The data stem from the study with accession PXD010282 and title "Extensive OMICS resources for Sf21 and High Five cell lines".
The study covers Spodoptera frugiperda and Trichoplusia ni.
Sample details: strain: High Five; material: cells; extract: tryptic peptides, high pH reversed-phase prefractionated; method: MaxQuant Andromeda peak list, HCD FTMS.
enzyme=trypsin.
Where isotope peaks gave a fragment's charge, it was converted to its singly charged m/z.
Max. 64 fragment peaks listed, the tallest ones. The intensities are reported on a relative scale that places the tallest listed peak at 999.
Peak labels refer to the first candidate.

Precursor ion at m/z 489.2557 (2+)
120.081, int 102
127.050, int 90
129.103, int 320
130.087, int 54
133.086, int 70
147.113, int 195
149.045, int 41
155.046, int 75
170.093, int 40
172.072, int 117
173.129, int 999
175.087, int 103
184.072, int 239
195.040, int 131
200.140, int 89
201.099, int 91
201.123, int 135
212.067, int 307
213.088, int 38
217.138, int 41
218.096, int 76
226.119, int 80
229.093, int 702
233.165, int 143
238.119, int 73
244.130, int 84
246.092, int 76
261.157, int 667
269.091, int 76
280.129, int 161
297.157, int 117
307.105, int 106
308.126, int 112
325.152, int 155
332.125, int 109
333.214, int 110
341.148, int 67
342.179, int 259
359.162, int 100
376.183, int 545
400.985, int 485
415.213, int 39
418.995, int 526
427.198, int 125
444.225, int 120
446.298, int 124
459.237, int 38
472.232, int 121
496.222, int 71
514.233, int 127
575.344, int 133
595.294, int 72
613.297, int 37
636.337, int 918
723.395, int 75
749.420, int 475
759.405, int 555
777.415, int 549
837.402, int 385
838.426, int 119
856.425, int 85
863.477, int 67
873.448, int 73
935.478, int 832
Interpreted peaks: y1 = 147.113 | y2 = 261.157 | y3 = 376.183 | y5 = 636.337 | y6 = 749.420 | b2 = 229.093 | b3 = 342.179 | y1-H2O = 129.103 | y1-NH3 = 130.087 | y2-NH3 = 244.130 | b2-NH3 = 212.067 | b3-NH3 = 325.152 | a2 = 201.099 | immonium F = 120.081
Best candidate: NNLFIDNK
P(correct): 0.99
Runners-up: none in contention
Modifications: none
Molecular formula: C43H68N12O14
Mass error: -1.0 ppm
Bond coverage: 5 of 7
Protein: Elongator complex protein 1 (LOC113503364, A0A7E5WLQ1)
Taxon: Trichoplusia ni
Order taken from the database: F4-I5